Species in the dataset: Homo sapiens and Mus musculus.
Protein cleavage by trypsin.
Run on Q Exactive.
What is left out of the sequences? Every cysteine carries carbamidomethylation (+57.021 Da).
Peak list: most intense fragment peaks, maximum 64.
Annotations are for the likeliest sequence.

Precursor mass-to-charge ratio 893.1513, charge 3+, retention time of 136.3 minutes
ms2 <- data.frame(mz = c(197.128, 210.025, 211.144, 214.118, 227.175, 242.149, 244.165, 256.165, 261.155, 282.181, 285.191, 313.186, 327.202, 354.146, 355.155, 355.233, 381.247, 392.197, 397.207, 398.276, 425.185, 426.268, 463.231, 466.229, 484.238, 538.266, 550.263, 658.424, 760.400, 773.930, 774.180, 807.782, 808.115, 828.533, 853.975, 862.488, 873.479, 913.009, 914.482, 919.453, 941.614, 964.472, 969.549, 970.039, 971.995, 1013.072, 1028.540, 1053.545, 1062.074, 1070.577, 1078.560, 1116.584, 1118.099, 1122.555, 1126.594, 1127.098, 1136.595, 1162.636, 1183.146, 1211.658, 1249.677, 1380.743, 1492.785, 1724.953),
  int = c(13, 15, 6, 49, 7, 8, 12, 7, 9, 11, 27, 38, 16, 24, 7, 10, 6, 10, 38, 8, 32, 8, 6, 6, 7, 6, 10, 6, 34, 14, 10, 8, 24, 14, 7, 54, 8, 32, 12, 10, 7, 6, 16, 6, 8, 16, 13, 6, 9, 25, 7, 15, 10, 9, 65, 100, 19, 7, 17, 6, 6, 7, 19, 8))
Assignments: 261.155 y2 +NK, 392.197 y3 +M, 463.231 y4 +A, 550.263 y5 +S, 760.400 y7 +PI, 873.479 y8 +L, 1116.584 y10 +GW, 914.482 y16^2+, 971.995 y17^2+ +D, 1028.540 y18^2+ +L, 1126.594 y20^2+ +PV, 1183.146 y21^2+ +L, 214.118 b3 +AAA, 313.186 b4 +V, 426.268 b5 +L, 1118.099 y20-NH3^2+, 285.191 a4, 398.276 a5, 242.149 int(AAV), 355.233 int(AAVL), 381.247 int(AVLP), 1127.098 y20^2+ iso1
Candidates:
1. AAAVLPVLDLAQRQN[Deamidated]GWLPISAMNK (high, 90%)
PTMs: deamidation on N15
Calculated mass: 2676.4421 Da
Intensity explained: 45%
Bonds covered: 13 of 24
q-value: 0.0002
Measured neutral mass: 2676.432 Da
Residues the ladder does not order: P6-V7, L10-N15, G16-W17, P19-I20, N24-K25